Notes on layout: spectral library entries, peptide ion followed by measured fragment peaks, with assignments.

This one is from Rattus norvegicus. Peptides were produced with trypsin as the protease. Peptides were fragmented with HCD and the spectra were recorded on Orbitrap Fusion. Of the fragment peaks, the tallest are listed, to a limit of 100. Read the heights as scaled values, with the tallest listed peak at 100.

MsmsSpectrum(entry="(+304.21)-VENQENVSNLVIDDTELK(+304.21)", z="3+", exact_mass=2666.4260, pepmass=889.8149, masses=[185.165, 186.124, 199.071, 200.139, 202.082, 213.087, 213.160, 214.119, 226.082, 228.134, 229.118, 230.170, 231.098, 232.177, 233.180, 241.082, 243.109, 244.093, 258.108, 270.145, 280.129, 283.140, 297.156, 301.150, 305.214, 314.098, 315.166, 324.187, 327.203, 328.113, 332.108, 332.701, 337.114, 344.145, 355.124, 369.213, 372.151, 376.288, 388.217, 388.287, 403.278, 404.282, 414.234, 443.140, 444.224, 450.316, 451.320, 452.738, 487.249, 501.246, 503.351, 508.341, 509.760, 528.278, 533.325, 550.289, 550.779, 559.294, 563.401, 564.404, 585.292, 593.805, 594.296, 602.810, 618.378, 623.368, 642.314, 647.368, 664.394, 675.436, 689.415, 693.446, 707.366, 707.861, 716.373, 747.433, 764.447, 775.427, 794.494, 802.499, 887.442, 904.469, 909.521, 973.564, 978.554, 1001.485, 1006.536, 1018.512, 1024.548, 1044.602, 1089.585, 1117.580, 1137.631, 1162.673, 1204.612, 1236.697, 1272.712, 1318.656, 1619.904, 1624.924], heights=[7, 7, 4, 5, 18, 3, 5, 5, 13, 7, 3, 16, 3, 3, 6, 5, 4, 9, 4, 3, 3, 6, 5, 5, 20, 7, 22, 6, 3, 3, 4, 6, 7, 4, 8, 4, 4, 16, 14, 9, 5, 76, 7, 4, 9, 6, 100, 18, 4, 10, 6, 28, 15, 4, 40, 4, 4, 52, 5, 67, 4, 4, 5, 3, 17, 7, 3, 28, 3, 5, 9, 16, 3, 6, 46, 4, 5, 39, 17, 7, 3, 35, 8, 5, 6, 5, 3, 38, 13, 4, 4, 16, 10, 5, 4, 3, 4, 6, 3, 3], assignment=["LV-CO internal", "NV-CO internal", "", "NL-CO internal", "SN internal", "TE-H2O internal", "LV internal", "NV internal", "EN-H2O internal", "NL internal", "ID internal", "", "TE internal", "", "", "", "NQ internal", "EN internal", "QE internal", "", "", "NVS-H2O internal", "SNL-H2O internal", "NVS internal", "whole tag", "DDT-H2O internal", "SNL internal", "", "NLV internal", "", "DDT internal", "", "", "IDD internal", "", "", "ENQ internal", "a1", "", "", "", "b1", "VSNL internal", "", "", "", "y1", "", "", "", "", "", "", "", "b2", "", "", "", "", "y2", "", "", "", "", "", "", "", "b3", "", "y3-H2O", "", "y3", "", "", "", "a4", "", "b4", "y4", "", "b5-NH3", "b5", "y5", "", "", "b6-NH3", "y6-H2O", "b6", "y6", "", "a7", "b7", "y7", "", "b8", "y8", "", "b9", "", ""])
How sure: near certain